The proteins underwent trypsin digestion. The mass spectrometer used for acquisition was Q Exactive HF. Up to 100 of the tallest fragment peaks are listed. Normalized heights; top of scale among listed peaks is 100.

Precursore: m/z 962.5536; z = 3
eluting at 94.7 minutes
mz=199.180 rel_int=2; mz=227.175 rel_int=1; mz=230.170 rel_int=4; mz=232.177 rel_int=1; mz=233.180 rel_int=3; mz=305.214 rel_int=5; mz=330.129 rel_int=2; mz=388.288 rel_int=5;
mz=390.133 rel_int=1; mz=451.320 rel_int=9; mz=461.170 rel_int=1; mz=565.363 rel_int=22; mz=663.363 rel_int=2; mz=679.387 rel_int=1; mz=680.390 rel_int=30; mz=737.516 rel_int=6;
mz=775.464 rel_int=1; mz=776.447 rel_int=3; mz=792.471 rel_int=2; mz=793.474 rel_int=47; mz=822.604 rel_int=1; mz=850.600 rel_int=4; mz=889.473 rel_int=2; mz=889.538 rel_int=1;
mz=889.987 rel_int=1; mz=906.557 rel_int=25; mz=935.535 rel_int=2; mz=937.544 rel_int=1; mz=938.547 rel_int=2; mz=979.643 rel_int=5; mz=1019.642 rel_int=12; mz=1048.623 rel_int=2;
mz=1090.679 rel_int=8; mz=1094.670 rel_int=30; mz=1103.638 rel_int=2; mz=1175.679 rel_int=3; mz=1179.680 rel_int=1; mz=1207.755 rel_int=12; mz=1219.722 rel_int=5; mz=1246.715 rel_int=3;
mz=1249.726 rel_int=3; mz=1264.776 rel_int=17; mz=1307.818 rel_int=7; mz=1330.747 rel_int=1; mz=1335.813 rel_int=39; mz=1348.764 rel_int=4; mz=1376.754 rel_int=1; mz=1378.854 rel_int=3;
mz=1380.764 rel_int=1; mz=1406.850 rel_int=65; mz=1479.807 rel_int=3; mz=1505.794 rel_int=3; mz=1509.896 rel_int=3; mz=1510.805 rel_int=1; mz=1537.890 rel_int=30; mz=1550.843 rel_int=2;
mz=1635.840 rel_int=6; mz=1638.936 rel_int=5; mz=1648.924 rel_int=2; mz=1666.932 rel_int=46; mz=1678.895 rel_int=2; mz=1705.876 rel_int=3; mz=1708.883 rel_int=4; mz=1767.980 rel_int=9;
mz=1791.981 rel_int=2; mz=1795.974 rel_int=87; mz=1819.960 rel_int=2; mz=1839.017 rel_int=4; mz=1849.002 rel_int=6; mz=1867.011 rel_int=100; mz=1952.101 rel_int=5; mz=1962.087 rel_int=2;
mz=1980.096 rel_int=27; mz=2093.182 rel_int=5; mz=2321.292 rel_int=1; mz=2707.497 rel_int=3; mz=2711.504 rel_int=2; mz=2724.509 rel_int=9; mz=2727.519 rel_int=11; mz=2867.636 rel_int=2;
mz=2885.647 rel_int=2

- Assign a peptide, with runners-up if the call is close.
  {"[+304.2071]-K[+304.2071]IEDLGAAMEEALILDNK[+304.2071]": "firm, 99%"}

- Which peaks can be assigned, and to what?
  {"199.180": "internal LI-CO", "227.175": "internal LI", "305.214": "intact tag", "330.129": "internal EEA", "390.133": "internal MEE", "451.320": "y1", "461.170": "internal AMEE", "565.363": "y2", "663.363": "y3-NH3", "680.390": "y3", "737.516": "b1", "775.464": "y4-H2O", "776.447": "y4-NH3", "793.474": "y4", "822.604": "a2", "850.600": "b2", "889.538": "y5-NH3", "906.557": "y5", "979.643": "b3", "1019.642": "y6", "1090.679": "y7", "1094.670": "b4", "1103.638": "b15++", "1207.755": "b5", "1219.722": "y8", "1264.776": "b6", "1307.818": "a7", "1330.747": "y9-H2O", "1335.813": "b7", "1348.764": "y9", "1378.854": "a8", "1406.850": "b8", "1479.807": "y10", "1509.896": "a9", "1537.890": "b9", "1550.843": "y11", "1638.936": "a10", "1648.924": "b10-H2O", "1666.932": "b10", "1678.895": "y13", "1767.980": "a11", "1791.981": "y14", "1795.974": "b11", "1839.017": "a12", "1849.002": "b12-H2O", "1867.011": "b12", "1952.101": "a13", "1962.087": "b13-H2O", "1980.096": "b13", "2093.182": "b14", "2321.292": "b16", "2885.647": "p"}

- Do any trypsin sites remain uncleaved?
  After K1; 1 in total.

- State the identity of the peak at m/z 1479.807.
  Peak at m/z 1479.807, assigned y10: the last 10 residues (MEEALILDNK), charge 1+.